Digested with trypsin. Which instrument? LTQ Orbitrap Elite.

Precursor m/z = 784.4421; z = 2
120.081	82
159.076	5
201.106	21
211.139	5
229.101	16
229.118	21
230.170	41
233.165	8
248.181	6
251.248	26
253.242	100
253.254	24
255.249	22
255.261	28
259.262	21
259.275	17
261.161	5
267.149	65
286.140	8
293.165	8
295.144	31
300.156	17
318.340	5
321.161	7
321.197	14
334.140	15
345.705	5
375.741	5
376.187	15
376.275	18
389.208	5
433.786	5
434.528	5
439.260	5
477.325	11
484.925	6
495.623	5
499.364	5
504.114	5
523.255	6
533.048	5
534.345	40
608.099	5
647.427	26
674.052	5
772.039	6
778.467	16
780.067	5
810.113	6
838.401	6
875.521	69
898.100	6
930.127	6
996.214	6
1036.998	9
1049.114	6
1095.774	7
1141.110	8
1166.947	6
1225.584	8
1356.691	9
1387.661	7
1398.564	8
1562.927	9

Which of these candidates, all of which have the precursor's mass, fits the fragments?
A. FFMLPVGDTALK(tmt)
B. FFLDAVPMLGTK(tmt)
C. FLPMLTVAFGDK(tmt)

B
How many b and y ions match? 2 for A, 8 for B and 2 for C.

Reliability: confident, 99%
What each peak is: 120.08 imm. F; 230.17 whole tag; 267.15 a2; 286.14 internal DAV; 295.14 b2; 300.16 internal LDA; 376.19 internal FLD; 376.28 y1; 477.33 y2; 523.26 b4; 534.35 y3; 647.43 y4; 778.47 y5; 875.52 y6